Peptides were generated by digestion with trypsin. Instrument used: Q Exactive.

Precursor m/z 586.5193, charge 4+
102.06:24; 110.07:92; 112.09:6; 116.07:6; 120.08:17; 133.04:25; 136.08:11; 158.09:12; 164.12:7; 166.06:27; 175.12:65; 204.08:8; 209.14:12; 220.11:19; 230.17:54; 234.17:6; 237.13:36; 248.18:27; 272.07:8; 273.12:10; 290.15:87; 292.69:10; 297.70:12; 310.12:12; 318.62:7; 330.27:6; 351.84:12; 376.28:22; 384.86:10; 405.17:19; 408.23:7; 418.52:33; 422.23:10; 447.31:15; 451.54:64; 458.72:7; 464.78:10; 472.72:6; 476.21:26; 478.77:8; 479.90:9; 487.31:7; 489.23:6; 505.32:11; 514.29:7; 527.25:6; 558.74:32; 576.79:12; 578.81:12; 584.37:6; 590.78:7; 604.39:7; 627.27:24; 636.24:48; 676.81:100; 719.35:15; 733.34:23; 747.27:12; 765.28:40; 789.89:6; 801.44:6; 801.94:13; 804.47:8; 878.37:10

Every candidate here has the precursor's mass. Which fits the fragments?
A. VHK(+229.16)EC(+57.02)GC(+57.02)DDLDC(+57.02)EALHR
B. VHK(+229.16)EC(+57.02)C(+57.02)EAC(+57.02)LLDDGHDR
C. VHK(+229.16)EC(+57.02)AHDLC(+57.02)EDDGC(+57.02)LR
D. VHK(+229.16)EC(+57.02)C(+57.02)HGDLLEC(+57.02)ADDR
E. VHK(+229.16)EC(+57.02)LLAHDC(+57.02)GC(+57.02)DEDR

Option: D; peptide: VHK(+229.16)EC(+57.02)C(+57.02)HGDLLEC(+57.02)ADDR. In terms of matched b and y ions, the counts are 3 for A, 4 for B, 3 for C, 15 for D and 4 for E.

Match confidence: 99%
Identified fragments: Imm-E 102.06, Imm-H 110.07, Imm-R-NH3 112.09, Imm-C(cam) 133.04, y1-NH3 158.09, y1 175.12, a2 209.14, intact tag 230.17, b2 237.13, y2-NH3 273.12, y2 290.15, b3^2 297.70, internal-HGD 310.12, y5^2 318.62, y3 405.17, b9^3 451.54, y4 476.21, internal-K(+229.16)E 487.31, b10^3 489.23, b7^2 590.78, y5 636.24, b9^2 676.81, y6-H2O 747.27, y6 765.28, b11^2 789.89, y7 878.37